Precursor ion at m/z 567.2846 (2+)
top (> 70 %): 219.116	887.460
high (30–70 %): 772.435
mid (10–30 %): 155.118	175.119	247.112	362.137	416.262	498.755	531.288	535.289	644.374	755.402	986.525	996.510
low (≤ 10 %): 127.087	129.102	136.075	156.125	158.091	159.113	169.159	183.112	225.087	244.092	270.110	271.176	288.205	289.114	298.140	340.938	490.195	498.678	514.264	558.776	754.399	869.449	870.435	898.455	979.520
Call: M(+15.99)VDQLDQLR (confidence 0.99)
Mods: oxidation on M1
Molecular formula: C46H80N14O17S
Share of listed intensity explained: 78%
Bonds covered: 8 of 8
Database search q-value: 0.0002
From protein: LTD domain-containing protein (RvY_07809-1, A0A1D1V654)
Residues: 278-286
Protein's organism: Ramazzottius varieornatus
Residues whose order the peaks leave open: none
Matched peaks:
  887.460 y7
  219.116 a2
  772.435 y6
  531.288 y4
  644.374 y5
  416.262 y3
  247.112 b2
  175.119 y1
  986.525 y8
  755.402 y6-NH3
  535.289 p-CH4SO++
  362.137 b3
  870.435 y7-NH3
  288.205 y2
  183.112 b2-CH4SO
  298.140 b3-CH4SO
  490.195 b4
  244.092 internal-DQ
  514.264 y4-NH3
  869.449 y7-H2O
  271.176 y2-NH3
  558.776 p-NH3++
  158.091 y1-NH3

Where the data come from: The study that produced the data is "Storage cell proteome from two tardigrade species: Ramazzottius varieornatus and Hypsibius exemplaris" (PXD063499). The study covers Ramazzottius varieornatus and Hypsibius exemplaris. Two tardigrade species with different desiccation tolerance were compared by proteomics of their isolated storage cells, aiming to identify protein differences that could explain the tolerance disparity. Storage cells were isolated from starved adult animals of each species. Sample details: material: storage cells; treatment: starved 48 h. Protease: trypsin. Setup: Orbitrap Exploris 480, HCD.